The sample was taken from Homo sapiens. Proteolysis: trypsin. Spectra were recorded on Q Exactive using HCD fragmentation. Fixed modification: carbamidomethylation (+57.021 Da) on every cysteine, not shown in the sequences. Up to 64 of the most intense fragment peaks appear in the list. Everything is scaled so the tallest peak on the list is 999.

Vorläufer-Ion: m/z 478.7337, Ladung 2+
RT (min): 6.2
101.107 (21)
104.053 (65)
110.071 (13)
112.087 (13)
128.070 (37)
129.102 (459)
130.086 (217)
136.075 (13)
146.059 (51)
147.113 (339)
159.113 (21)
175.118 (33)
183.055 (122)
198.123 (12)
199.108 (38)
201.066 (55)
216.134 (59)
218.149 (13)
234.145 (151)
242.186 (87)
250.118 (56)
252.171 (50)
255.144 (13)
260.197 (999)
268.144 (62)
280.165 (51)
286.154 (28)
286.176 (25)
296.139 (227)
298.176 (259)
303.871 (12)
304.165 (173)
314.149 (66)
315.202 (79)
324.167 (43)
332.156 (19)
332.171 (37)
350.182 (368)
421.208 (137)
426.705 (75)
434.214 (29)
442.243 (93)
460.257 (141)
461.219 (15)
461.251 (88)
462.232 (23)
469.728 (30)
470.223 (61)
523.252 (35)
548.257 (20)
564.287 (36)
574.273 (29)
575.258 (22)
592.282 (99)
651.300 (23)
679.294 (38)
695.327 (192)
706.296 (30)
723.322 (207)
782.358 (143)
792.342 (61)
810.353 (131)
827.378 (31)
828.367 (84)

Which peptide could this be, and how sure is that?
NYRGTMSK
Confidence in the match: 99%
Next best: none

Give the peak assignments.
129.10 is y1-18 | 147.11 is y1 | 130.09 is y1-17 | 723.32 is b6 | 695.33 is a6 | 234.15 is y2 | 782.36 is a7 | 810.35 is b7 | 592.28 is b5 | 104.05 is immonium M | 792.34 is b7-18 | 470.22 is precursor-17^2 | 216.13 is y2-18 | 250.12 is a2 | 564.29 is a5 | 523.25 is y5 | 469.73 is precursor-18^2 | 706.30 is b6-17 | 574.27 is b5-18 | 434.21 is b3 | 575.26 is b5-17 | 101.11 is immonium K | 136.08 is immonium Y | 112.09 is immonium R-17

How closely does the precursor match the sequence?
Since the calculated m/z is 478.7346, the error works out to -1.8 ppm.

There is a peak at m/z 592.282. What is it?
The peak at m/z 592.282 comes from b5, that is, the first 5 residues (NYRGT), charge 1+.